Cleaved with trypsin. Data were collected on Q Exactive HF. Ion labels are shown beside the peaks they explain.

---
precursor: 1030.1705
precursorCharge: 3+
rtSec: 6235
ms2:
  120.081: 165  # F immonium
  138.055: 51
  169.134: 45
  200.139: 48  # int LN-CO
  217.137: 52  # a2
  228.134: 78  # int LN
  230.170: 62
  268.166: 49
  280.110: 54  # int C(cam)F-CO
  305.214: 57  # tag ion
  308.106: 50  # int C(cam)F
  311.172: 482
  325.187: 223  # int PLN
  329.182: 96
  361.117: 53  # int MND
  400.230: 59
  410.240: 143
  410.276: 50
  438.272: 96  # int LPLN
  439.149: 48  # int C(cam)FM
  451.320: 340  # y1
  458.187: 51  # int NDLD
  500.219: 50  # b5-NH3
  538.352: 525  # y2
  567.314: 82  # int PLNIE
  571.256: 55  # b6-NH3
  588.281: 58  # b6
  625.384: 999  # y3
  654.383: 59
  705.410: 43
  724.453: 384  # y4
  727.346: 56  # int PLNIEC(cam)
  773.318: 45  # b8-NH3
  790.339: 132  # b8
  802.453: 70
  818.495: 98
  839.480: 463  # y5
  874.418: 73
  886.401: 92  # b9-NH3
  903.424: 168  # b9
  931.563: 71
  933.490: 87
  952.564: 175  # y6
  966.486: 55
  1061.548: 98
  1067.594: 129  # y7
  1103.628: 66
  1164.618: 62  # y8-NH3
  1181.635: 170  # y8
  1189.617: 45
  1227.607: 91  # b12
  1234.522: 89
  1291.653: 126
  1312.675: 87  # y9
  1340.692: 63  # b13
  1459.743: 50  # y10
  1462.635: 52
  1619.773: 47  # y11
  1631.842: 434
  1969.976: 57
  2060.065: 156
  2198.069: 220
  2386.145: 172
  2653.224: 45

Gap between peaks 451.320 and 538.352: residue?
The gap is 87.032, which matches serine (S), residue mass 87.032.

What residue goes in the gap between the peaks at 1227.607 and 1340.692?
That is a gap of 113.085, so it matches leucine or isoleucine (L/I) (residue mass 113.084).

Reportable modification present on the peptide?
Yes. On the peptide: carbamidomethylation on C15 and a TMTpro tag on K25.

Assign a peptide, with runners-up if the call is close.
- LMSANASDLPLNIEC(cam)FMNDLDVSSK(tmtpro), 99%

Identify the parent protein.
Heat shock 70 kDa protein 4L (Hspa4l, F7F2F3), residues 455 to 479.

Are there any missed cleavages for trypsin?
No.